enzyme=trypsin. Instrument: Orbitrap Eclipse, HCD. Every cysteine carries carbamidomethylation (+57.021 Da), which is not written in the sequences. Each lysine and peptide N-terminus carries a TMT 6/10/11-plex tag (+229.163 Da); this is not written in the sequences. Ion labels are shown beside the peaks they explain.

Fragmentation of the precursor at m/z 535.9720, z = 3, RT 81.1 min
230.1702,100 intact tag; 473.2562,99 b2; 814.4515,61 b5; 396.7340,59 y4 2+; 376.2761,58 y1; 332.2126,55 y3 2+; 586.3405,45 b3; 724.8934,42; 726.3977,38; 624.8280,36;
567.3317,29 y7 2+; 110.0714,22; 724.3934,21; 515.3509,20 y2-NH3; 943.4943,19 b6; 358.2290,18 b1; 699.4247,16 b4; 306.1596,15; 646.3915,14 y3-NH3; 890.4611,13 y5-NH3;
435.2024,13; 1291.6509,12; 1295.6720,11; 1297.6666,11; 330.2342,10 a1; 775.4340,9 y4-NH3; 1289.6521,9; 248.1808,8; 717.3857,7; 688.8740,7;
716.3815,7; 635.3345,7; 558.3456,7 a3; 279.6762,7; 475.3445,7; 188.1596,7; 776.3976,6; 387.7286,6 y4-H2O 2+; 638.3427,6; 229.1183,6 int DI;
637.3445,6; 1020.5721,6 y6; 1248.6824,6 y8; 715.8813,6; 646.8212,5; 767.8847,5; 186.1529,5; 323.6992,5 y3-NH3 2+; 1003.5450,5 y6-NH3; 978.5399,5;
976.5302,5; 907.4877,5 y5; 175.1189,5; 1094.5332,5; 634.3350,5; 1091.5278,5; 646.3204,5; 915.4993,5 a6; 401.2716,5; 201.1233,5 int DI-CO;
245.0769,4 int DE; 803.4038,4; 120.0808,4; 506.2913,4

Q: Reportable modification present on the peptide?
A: No, none.

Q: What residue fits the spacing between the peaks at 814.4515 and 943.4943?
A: The spacing of 129.0428 matches glutamate (E), whose residue mass is 129.0426.

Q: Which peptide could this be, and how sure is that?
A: QDILDEMRK (99%)

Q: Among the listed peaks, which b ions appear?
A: b1, b2, b3, b4, b5 and b6.